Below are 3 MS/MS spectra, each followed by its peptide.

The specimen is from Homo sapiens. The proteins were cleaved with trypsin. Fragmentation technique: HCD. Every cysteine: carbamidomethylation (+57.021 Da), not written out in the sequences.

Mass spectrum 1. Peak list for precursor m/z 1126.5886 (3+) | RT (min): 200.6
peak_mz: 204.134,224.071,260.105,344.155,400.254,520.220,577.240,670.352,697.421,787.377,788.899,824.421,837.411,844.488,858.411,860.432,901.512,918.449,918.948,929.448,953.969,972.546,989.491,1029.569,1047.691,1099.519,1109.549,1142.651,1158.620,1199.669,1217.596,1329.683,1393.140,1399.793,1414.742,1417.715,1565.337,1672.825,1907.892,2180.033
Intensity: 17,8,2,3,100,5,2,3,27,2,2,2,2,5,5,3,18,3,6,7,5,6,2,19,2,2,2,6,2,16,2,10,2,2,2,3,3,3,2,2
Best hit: GMAPYGPLAASSLLSQQYAASLGLGAGFPSIPVGK isolated at M+1 0.90
Formula: C154H242N38O45S; Calculated monoisotopic mass: 3375.7537 Da; Share of listed intensity explained: 81%; Backbone bonds with an ion: 18 of 34; Taxon: Homo sapiens
Labelled peaks: {"204.134": "y(2)", "260.105": "b(3)", "344.155": "internal SQQ", "400.254": "y(4)", "520.220": "b(5)", "577.240": "b(6)", "697.421": "y(7)", "787.377": "b(8)", "844.488": "y(8)", "858.411": "b(9)", "901.512": "y(9)", "929.448": "b(10)", "972.546": "y(10)", "1029.569": "y(11)", "1142.651": "y(12)", "1199.669": "y(13)", "1329.683": "b(14)", "1399.793": "y(15)", "1672.825": "b(17)"}

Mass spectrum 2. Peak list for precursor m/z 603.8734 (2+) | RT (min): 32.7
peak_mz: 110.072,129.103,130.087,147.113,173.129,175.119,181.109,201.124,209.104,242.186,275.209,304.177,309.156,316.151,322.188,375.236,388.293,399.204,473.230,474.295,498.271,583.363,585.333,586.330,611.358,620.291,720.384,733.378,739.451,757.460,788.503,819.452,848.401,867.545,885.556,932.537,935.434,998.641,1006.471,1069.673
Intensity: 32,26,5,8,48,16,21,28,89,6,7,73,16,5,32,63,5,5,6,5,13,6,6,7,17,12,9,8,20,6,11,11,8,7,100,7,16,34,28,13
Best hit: HALPPGFVLKK 0.99
Formula: C59H95N15O12; Calculated monoisotopic mass: 1205.7285 Da; Share of listed intensity explained: 63%; Backbone bonds with an ion: 8 of 10; Taxon: Homo sapiens
Labelled peaks: {"110.072": "H immonium", "129.103": "y(1)-H2O", "130.087": "y(1)-NH3", "147.113": "y(1)", "181.109": "a(2)", "209.104": "b(2)", "242.186": "internal LK", "275.209": "y(2)", "304.177": "b(3)-H2O", "322.188": "b(3)", "388.293": "y(3)", "399.204": "internal PPGF", "498.271": "internal PPGFV", "611.358": "internal PPGFVL", "720.384": "b(7)", "788.503": "y(7)", "819.452": "b(8)", "885.556": "y(8)", "932.537": "b(9)", "998.641": "y(9)", "1069.673": "y(10)"}

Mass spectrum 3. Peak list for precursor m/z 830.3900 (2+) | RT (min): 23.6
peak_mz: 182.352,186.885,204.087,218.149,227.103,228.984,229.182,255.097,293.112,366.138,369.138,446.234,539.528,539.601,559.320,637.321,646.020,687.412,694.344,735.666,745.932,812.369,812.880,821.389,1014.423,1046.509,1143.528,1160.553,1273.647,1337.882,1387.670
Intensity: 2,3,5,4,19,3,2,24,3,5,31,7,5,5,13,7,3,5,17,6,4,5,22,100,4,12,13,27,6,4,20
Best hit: (ac)-TENLNDDEKLNNAK 0.99
Formula: C67H110N20O29; Calculated monoisotopic mass: 1658.7748 Da; Share of listed intensity explained: 74%; Backbone bonds with an ion: 8 of 13; Taxon: Homo sapiens
Labelled peaks: {"218.149": "y(2)", "255.097": "b(2)-H2O", "369.138": "b(3)-H2O", "446.234": "y(4)", "559.320": "y(5)", "637.321": "y(11)++", "687.412": "y(6)", "694.344": "y(12)++", "821.389": "p-H2O++", "1046.509": "y(9)", "1143.528": "y(10)-NH3", "1160.553": "y(10)", "1273.647": "y(11)", "1387.670": "y(12)"}